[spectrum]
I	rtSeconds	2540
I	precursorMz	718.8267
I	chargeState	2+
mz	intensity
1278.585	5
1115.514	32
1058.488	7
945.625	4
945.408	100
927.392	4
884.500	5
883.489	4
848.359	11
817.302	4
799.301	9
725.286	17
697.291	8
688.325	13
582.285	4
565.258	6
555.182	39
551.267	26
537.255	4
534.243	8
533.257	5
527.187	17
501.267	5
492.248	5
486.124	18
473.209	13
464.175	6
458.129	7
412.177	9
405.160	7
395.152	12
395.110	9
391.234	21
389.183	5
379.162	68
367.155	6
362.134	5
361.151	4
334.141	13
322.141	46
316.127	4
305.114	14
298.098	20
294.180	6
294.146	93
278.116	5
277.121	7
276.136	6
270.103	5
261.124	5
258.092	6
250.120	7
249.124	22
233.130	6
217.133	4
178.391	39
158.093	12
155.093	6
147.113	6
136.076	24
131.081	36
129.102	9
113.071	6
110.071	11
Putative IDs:
* (cam)-TYGLPC(cam)HC(cam)PFK | 80%
* other | 20%
Precursor neutral mass: 1435.639 Da
What each peak is:
imm(H): 110.071
y1-H2O: 129.102
a1: 131.081
imm(Y): 136.076
y1: 147.113
PC(cam) internal: 258.092
C(cam)H-CO internal: 270.103
a2: 294.146
y2: 294.180
C(cam)H internal: 298.098
b2: 322.141
b3-H2O: 361.151
b3: 379.162
y3: 391.234
PC(cam)H internal: 395.152
C(cam)PF internal: 405.160
C(cam)HC(cam) internal: 458.129
y7^2: 473.209
b4: 492.248
y4-H2O: 533.257
y4-NH3: 534.243
y4: 551.267
PC(cam)HC(cam) internal: 555.182
y5: 688.325
PC(cam)HC(cam)PF internal: 799.301
y6: 848.359
y7: 945.408
y8: 1058.488
y9: 1115.514
y10: 1278.585

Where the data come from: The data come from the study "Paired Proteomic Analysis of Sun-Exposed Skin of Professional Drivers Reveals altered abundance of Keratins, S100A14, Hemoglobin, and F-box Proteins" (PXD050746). Sample species: Homo sapiens. The sample: material: facial skin (microdermabrasion sample). Proteins were cut into peptides with trypsin. Acquisition details: instrument Orbitrap Fusion Lumos, fragmentation HCD.